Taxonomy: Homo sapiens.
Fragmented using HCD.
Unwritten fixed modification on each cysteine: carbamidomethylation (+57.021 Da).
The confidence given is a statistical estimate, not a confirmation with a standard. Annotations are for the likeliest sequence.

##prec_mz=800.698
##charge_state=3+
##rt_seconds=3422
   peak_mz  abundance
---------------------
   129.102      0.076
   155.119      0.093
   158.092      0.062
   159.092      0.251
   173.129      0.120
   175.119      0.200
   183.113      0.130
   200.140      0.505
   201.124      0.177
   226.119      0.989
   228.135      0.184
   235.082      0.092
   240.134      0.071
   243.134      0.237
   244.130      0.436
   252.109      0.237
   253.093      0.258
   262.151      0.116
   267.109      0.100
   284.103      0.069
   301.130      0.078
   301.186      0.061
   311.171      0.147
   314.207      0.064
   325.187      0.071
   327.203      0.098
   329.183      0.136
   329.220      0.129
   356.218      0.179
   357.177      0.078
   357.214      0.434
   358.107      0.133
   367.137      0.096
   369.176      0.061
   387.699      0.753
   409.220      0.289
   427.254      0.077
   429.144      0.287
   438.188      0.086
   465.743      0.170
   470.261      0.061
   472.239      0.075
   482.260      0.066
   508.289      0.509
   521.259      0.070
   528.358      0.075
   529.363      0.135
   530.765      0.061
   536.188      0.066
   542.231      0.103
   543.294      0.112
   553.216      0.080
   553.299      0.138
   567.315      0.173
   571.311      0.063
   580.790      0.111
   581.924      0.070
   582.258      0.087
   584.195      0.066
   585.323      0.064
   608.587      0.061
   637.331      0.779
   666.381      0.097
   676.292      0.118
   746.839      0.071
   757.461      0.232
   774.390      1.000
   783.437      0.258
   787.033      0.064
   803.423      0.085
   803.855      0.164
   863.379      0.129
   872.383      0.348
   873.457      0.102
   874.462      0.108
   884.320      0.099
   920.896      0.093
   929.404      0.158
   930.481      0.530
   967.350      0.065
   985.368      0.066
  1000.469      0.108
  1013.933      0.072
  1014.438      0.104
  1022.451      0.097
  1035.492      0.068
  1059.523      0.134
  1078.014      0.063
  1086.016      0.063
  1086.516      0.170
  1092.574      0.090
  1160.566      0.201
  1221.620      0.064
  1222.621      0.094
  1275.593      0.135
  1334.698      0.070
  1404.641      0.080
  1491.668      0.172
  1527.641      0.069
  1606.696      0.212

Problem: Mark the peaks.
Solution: 175.119 = y1+, 262.151 = y2+, 409.220 = y3+, 508.289 = y4+, 637.331 = y5+, 774.390 = y6+, 387.699 = y6++, 873.457 = y7+, 930.481 = y8+, 465.743 = y8++, 1059.523 = y9+, 1160.566 = y10+, 580.790 = y10++, 1275.593 = y11+, 1404.641 = y12+, 1491.668 = y13+, 1606.696 = y14+, 803.855 = y14++, 872.383 = y15++, 929.404 = y16++, 1022.451 = y17++, 244.130 = b2+, 357.214 = b3+, 543.294 = b4+, 1527.641 = b13+, 158.092 = y1-NH3+, 521.259 = y9-H2O++, 863.379 = y15-H2O++, 920.896 = y16-NH3++, 1013.933 = y17-NH3++, 226.119 = b2-H2O+, 329.220 = a3+, 252.109 = internal-NH, 253.093 = internal-HD, 267.109 = internal-HE, 301.130 = internal-WN, 367.137 = internal-NHD, 438.188 = internal-WNH, 553.216 = internal-WNHD, 159.092 = imm. W, 874.462 = y7+ isotope, 1014.438 = y17-NH3++ isotope

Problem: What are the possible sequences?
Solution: [Carbamyl]-SLIWNHDSEDTEGVHEVFSR - 0.99